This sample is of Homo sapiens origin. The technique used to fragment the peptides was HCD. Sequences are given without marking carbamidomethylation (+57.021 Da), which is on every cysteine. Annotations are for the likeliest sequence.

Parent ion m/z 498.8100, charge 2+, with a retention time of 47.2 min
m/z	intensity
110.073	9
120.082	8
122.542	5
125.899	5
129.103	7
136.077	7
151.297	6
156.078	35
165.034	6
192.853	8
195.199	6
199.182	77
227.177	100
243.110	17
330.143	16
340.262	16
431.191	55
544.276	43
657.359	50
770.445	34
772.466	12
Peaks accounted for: {"y1 +H": 156.078, "y2 +S": 243.110, "y3 +S": 330.143, "y4 +T": 431.191, "y5 +I": 544.276, "y6 +L": 657.359, "y7 +L": 770.445, "b2 +IL": 227.177, "b3 +L": 340.262, "a2": 199.182, "Imm-H": 110.073}
Best candidate: ILLLITSSH
P(correct): 99%
PTMs: none
Chemical formula: C46H81N11O13
Error: +3.9 ppm
Explained intensity: 87%
Backbone bonds with an ion: 7 of 8
From protein: 5'-nucleotidase domain-containing protein 1 (NT5DC1, Q5TFE4)
Measured neutral mass: 995.605 Da